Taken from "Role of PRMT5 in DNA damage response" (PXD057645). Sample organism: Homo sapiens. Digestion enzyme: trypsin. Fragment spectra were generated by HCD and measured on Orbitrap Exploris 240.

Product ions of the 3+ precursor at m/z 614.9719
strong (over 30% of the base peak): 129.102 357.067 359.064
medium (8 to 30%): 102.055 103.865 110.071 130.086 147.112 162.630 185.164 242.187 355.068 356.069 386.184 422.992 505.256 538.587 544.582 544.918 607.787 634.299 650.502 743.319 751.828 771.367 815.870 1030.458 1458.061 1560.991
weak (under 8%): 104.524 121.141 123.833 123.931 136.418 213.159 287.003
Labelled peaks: y(1) +K = 147.112, y(4) +TQE = 505.256, y(5) +E = 634.299, y(6) +H = 771.367, y(6)^2 = 386.184, y(9) +GCV = 1030.458, y(14)^2 = 751.828, y(15)^2 +K = 815.870, b(2) +VL = 213.159, y(1)-H2O = 129.102, y(1)-NH3 = 130.086, y(14)-NH3^2 = 743.319, a(2) = 185.164, E immonium = 102.055, H immonium = 110.071
Proposed sequence: VLKGNTAEGCVHETQEK (probable)
Theoretical neutral mass: 1841.8942 Da
Precursor error: -0.2 ppm
Cleavages seen: 7 of 16
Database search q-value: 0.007
Source protein: Myb-binding protein 1A (MYBBP1A, Q9BQG0)
Residues: 933-949
Residues the ladder does not order: V1-L2, G4-E8, G9-V11, T14-E16